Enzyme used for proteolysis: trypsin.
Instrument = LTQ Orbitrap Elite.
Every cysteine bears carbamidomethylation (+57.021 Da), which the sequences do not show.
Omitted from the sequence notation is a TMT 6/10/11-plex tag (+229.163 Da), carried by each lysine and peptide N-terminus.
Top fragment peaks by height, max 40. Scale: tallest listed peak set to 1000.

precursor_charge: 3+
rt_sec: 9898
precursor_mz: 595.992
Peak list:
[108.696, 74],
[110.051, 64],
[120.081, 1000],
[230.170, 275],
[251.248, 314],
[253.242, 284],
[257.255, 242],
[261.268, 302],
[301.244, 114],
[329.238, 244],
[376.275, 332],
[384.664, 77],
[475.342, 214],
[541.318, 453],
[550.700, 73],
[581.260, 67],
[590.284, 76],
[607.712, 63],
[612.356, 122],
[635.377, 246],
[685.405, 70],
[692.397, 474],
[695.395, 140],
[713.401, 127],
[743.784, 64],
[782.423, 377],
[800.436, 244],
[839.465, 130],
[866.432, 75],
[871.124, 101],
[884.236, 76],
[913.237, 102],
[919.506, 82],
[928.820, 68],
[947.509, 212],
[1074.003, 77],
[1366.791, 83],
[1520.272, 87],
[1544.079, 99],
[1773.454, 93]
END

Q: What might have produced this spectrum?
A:
- VPDATSFFGCVK (confidence 99%)

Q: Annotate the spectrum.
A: 120.081 = Imm-F, 230.170 = tag ion, 301.244 = a1, 329.238 = b1, 376.275 = y1, 475.342 = y2, 541.318 = b3, 612.356 = b4, 635.377 = y3, 685.405 = a5, 692.397 = y4, 695.395 = b5-H2O, 713.401 = b5, 782.423 = b6-H2O, 800.436 = b6, 839.465 = y5, 919.506 = a7, 947.509 = b7

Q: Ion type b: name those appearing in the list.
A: b1, b3, b4, b5, b6 and b7.

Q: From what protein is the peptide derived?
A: Adenosine kinase (MGAL_10B025993, A0A8B6EPD4), residues 104 to 115.